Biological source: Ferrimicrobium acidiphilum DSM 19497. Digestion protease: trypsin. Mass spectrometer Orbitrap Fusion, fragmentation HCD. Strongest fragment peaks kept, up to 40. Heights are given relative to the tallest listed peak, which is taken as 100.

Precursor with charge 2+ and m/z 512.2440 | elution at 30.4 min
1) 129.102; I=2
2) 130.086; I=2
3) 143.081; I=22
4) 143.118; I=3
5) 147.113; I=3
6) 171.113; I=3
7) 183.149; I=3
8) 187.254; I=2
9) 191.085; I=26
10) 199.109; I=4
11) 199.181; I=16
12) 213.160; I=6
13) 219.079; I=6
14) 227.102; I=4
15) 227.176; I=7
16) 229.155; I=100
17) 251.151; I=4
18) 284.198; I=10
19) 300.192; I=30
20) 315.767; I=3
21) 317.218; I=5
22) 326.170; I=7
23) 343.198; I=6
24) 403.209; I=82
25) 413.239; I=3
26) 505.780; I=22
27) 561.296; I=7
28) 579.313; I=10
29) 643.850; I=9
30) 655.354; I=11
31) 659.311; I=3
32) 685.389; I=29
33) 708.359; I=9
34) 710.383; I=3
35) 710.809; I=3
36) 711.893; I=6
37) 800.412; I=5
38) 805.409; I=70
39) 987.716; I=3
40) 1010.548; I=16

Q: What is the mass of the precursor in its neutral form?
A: Applying (m/z − 1.00728) × 2 yields 1022.473 Da.

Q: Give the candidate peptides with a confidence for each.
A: SMPEFDGLK [0.99]

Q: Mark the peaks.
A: 403.209 -> y7²⁺, 805.409 -> y7, 300.192 -> y3-NH3, 191.085 -> a2, 579.313 -> y5, 708.359 -> y6, 219.079 -> b2, 317.218 -> y3, 199.109 -> internal PE-CO, 227.102 -> internal PE, 171.113 -> internal GL, 147.113 -> y1, 143.118 -> internal GL-CO, 129.102 -> y1-H2O, 130.086 -> y1-NH3